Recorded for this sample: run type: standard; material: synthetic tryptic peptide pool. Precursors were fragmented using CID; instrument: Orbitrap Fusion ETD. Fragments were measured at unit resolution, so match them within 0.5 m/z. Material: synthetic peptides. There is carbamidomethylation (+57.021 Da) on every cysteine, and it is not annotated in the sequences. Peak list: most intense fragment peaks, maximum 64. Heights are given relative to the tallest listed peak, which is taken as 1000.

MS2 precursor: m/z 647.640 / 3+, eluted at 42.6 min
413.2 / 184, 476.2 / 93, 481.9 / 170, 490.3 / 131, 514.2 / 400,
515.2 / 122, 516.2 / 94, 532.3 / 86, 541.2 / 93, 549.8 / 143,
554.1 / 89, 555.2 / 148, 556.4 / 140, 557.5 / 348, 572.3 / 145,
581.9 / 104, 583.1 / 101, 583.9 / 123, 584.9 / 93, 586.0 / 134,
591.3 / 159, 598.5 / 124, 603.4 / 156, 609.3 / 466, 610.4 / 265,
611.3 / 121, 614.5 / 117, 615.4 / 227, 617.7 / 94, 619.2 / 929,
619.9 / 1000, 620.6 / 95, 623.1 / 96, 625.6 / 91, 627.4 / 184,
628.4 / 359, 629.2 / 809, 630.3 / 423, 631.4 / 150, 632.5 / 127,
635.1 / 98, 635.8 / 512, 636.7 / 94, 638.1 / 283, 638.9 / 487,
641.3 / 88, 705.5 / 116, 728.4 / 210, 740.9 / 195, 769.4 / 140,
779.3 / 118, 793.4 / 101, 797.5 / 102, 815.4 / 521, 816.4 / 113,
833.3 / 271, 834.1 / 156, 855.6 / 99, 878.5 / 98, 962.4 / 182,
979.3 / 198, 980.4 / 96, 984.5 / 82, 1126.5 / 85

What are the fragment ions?
y(3) = 413.2, y(4) = 514.2, y(5) = 627.4, y(6) = 728.4, y(7) = 815.4, y(8) = 962.4, y(8)++ = 481.9, y(12)++ = 740.9, y(14)++ = 833.3, y(15)+++ = 609.3, b(7) = 793.4, b(8) = 979.3, b(8)++ = 490.3, y(11)++ or b(12)-H2O++ = 705.5, y(4) isotope = 515.2, y(7) isotope = 816.4, b(8) isotope = 980.4

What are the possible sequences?
DCGKAFNWFSTLTTHR
Reliability: very high